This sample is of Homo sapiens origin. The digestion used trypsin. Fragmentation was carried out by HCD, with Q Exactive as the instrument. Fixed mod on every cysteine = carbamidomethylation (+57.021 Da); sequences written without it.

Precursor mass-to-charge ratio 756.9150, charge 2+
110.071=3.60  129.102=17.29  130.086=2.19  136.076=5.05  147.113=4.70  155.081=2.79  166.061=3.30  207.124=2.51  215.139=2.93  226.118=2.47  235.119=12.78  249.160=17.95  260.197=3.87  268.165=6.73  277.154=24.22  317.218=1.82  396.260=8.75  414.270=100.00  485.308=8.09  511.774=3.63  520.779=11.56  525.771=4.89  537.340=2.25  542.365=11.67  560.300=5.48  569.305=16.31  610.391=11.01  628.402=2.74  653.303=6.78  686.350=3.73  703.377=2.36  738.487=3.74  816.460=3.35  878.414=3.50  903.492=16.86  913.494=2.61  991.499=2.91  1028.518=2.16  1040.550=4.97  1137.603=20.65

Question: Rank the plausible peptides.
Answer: LYVPHSLW(+31.99)PQIK
Conf.: 0.90

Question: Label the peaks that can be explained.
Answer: {"Imm-H": 110.071, "y1-H2O": 129.102, "y1-NH3": 130.086, "Imm-Y": 136.076, "y1": 147.113, "int PH-CO": 207.124, "int PQ": 226.118, "int PH": 235.119, "a2": 249.160, "y2": 260.197, "b2": 277.154, "y4": 485.308, "y8-H2O(2+)": 511.774, "y8(2+)": 520.779, "y9-H2O(2+)": 560.300, "y9(2+)": 569.305, "int PHSLW(+31.99)": 653.303, "y5-NH3": 686.350, "y5": 703.377, "y6": 816.460, "y7": 903.492, "b8": 1028.518, "y8": 1040.550, "y9": 1137.603}

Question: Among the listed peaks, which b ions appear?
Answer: b2 and b8.